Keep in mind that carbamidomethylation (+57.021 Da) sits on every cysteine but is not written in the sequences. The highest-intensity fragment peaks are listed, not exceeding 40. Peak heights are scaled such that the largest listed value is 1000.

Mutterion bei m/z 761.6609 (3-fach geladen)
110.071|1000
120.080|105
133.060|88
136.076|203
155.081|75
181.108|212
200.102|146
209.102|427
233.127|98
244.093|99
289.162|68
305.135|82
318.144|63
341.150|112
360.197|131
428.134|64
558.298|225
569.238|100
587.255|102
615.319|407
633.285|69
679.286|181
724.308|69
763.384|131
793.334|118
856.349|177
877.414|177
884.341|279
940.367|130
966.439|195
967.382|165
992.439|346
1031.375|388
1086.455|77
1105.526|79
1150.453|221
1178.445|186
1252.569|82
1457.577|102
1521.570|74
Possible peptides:
1. HANYTHCM(ox)FLDDFGPTAGGR (0.99)
Mods: oxidation on M8; Elemental formula: C98H139N29O31S2; Calculated monoisotopic mass: 2281.9633 Da; Precursor error: -1.1 ppm; Intensity explained: 77%; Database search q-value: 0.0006; Observed mass: 2281.961 Da
Annotated peaks: 289.162 y3 | 360.197 y4 | 558.298 y6 | 615.319 y7 | 877.414 y9 | 992.439 y10 | 1105.526 y11 | 209.102 b2 | 587.255 b5 | 724.308 b6 | 884.341 b7 | 1031.375 b8 | 1178.445 b9 | 1521.570 b12 | 305.135 b3-18 | 569.238 b5-18 | 967.382 b8-64 | 1457.577 b12-64 | 181.108 a2 | 856.349 a7 | 1150.453 a9 | 155.081 internal-GP | 110.071 imm(H) | 120.080 imm(F) | 136.076 imm(Y)

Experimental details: Proteolytic enzyme: trypsin. Instrument = Q Exactive. Multiply charged fragments may be listed at their singly charged m/z, since the data were charge-deconvoluted.